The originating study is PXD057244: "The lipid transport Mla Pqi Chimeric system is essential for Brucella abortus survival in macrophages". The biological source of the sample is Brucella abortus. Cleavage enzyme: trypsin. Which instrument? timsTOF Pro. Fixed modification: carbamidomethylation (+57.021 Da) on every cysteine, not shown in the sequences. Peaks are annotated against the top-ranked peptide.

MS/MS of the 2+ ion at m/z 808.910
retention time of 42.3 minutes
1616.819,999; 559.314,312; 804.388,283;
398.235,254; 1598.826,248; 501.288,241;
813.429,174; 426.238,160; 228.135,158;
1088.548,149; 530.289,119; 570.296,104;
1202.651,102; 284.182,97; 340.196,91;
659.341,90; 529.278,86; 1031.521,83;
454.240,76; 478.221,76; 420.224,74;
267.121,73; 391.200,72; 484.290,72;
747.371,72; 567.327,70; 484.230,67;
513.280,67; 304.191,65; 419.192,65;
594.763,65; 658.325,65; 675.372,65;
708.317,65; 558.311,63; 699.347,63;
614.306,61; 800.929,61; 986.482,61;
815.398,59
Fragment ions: 559.31 = y5; 747.37 = y7; 804.39 = y8; 1031.52 = y11; 1088.55 = y12; 658.33 = y15²⁺; 529.28 = b6; 813.43 = b10; 501.29 = a6; 1616.82 = precursor; 228.14 = GLG internal
Top hit: MGLGGLGGGLGGMPDLSK (0.90)
Elemental formula: C68H117N19O22S2 | Calculated mass: 1615.8062 Da | Intensity explained: 50% | From protein: Signal recognition particle protein (ffh, Q57B63) | Location: 449-466 | Protein's organism: Brucella abortus | Observed mass: 1615.805 Da | Order not fixed by the main ion series: M1-L3, G4-L6, G8-L10, G12-M13, P14-K18